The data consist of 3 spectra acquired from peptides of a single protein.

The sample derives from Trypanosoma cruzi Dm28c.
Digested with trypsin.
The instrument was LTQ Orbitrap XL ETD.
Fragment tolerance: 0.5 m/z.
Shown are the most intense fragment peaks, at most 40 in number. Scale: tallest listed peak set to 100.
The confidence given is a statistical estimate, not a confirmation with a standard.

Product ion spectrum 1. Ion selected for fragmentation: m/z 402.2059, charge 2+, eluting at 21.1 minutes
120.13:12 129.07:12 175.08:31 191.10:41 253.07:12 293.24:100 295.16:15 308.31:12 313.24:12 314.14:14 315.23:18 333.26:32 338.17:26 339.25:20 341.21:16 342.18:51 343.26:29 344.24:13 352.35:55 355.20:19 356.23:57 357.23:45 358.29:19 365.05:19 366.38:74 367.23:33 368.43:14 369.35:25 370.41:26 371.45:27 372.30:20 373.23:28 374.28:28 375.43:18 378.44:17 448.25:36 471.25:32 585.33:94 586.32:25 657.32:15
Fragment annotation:
333.26 y3 +VSK
448.25 y4 +D
585.33 y5 +H
293.24 y5++
356.23 b3 +AFH
471.25 b4 +D
657.32 b6 +VS
129.07 y1-H2O
315.23 y3-H2O
338.17 b3-H2O
191.10 a2
120.13 immonium F
586.32 y5 iso1
Call: AFHDVSK
Reliability: 99%
Could also be: none

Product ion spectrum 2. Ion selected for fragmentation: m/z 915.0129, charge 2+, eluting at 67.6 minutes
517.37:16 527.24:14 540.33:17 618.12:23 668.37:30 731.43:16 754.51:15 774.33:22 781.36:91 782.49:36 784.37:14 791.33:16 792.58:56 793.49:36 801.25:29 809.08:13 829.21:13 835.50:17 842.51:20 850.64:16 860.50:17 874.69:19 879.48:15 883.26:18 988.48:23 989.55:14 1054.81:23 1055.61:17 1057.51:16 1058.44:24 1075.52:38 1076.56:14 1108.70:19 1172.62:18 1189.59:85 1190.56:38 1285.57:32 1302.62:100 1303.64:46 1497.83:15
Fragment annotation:
517.37 y4
731.43 y6 +LT
860.50 y7 +E
988.48 y8 +Q
1075.52 y9 +S
1189.59 y10 +N
1302.62 y11 +L
809.08 y14++ +NSI
527.24 b5
754.51 b7 +LN
842.51 y7-H2O
1057.51 y9-H2O
1058.44 y9-NH3
1172.62 y10-NH3
989.55 y8 iso1
1076.56 y9 iso1
1190.56 y10 iso1
1303.64 y11 iso1
Call: IVNSILNSQELTALWK
Reliability: 99%
Could also be: none

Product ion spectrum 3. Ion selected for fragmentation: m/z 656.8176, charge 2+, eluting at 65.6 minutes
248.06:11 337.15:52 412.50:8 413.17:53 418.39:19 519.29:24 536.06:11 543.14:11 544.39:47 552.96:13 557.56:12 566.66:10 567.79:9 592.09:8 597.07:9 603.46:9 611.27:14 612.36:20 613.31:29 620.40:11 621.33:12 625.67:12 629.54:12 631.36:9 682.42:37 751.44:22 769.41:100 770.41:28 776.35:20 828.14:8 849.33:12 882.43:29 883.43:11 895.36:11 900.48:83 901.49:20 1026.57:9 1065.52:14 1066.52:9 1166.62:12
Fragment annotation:
248.06 y2 +TK
418.39 y4 +GL
519.29 y5 +T
682.42 y6 +Y
769.41 y7 +S
900.48 y8 +M
413.17 b4
544.39 b5 +M
631.36 b6 +S
895.36 b8 +YT
1065.52 b10 +GL
1166.62 b11 +T
751.44 y7-H2O
882.43 y8-H2O
613.31 b6-H2O
776.35 b7-H2O
770.41 y7 iso1
901.49 y8 iso1
1066.52 b10 iso1
Call: [-17.0265]-QIGMMSYTGLTK
Reliability: 99%
Could also be: none

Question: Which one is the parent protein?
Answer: aspartate transaminase (TCDM_00869, V5BVY2).

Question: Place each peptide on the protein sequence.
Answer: IVNSILNSQELTALWK (314-329), QIGMMSYTGLTK (365-376), AFHDVSK (412-418).

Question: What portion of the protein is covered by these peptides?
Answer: 8%, that is 35 of 418 residues.